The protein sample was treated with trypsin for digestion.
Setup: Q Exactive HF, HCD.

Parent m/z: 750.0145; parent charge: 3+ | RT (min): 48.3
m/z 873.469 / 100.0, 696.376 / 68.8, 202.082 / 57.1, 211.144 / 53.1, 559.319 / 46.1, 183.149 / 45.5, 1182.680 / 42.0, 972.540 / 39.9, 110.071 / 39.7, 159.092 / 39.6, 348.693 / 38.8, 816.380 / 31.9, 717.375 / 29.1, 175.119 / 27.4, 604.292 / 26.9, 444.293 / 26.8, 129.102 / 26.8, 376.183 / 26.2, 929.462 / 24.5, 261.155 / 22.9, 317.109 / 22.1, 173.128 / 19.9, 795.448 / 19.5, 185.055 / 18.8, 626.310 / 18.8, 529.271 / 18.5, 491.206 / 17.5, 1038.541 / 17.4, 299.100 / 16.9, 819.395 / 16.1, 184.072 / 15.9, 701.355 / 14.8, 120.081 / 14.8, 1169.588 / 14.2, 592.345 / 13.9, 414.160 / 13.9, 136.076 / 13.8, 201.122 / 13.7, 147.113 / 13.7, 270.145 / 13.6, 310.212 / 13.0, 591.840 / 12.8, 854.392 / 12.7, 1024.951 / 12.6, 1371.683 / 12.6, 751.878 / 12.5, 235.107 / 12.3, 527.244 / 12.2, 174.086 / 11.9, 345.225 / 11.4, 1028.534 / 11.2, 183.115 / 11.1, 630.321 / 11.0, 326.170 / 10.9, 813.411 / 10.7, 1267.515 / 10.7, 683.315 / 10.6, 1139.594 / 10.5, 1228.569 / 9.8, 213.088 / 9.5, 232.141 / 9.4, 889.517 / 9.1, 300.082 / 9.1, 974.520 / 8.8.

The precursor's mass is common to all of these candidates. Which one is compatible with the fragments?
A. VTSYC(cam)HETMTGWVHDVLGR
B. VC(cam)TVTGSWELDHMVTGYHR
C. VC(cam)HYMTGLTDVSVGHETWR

Candidate A: VTSYC(cam)HETMTGWVHDVLGR. Matched b and y ions by option: 14 for A, 2 for B and 1 for C.

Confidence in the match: 99%
Peak assignments: y1 at 175.119; y2 at 232.141; y3 at 345.225; y4 at 444.293; y5 at 559.319; y6 at 696.376; y6++ at 348.693; y7 at 795.448; y9 at 1038.541; y10 at 1139.594; y12 at 1371.683; y14++ at 819.395; b2 at 201.122; b11 at 1267.515; b2-H2O at 183.115; b3-H2O at 270.145; a2 at 173.128; imm. H at 110.071; imm. Y at 136.076; imm. W at 159.092